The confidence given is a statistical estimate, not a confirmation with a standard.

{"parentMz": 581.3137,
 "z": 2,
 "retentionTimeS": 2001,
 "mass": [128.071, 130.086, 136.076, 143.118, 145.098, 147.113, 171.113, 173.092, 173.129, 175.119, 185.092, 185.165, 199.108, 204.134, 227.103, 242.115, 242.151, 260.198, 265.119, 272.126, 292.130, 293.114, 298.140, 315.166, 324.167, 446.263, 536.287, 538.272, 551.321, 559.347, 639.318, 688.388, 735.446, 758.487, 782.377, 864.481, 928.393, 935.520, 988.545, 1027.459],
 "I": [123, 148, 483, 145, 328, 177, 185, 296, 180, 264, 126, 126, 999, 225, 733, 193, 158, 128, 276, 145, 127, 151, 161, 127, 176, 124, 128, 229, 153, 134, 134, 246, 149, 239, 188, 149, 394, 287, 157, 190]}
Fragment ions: a2 (199.108), b2 (227.103), immonium Y (136.076), y8 (935.520), y1 (147.113), b3 (298.140), y4 (551.321), y6 (735.446), y7 (864.481), y1-NH3 (130.086), int. AEA (272.126), y2 (260.198)
Match: [Delta:H(2)C(2)]-AEAEALYQIK (85%)
Calculated mass: 1160.6077 Da; Precursor mass error: +4.4 ppm; Matched intensity: 41%; Cleavages seen: 6 of 9; From protein: KRT4 protein (KRT4, A4IFP2); Location: 334-343; Taxon: Bos taurus; Observed mass: 1160.613 Da; Order taken from the database: A1-E2, A5-L6, Y7-Q8

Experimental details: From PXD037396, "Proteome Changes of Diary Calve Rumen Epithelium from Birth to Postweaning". organism=Bos taurus. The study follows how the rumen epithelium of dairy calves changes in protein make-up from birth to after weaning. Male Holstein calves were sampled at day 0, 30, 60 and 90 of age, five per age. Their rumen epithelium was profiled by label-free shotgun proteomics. Recorded for this sample: strain: Holstein; material: rumen epithelium. Digestion: trypsin. Mass spectrometer Q Exactive HF, fragmentation HCD.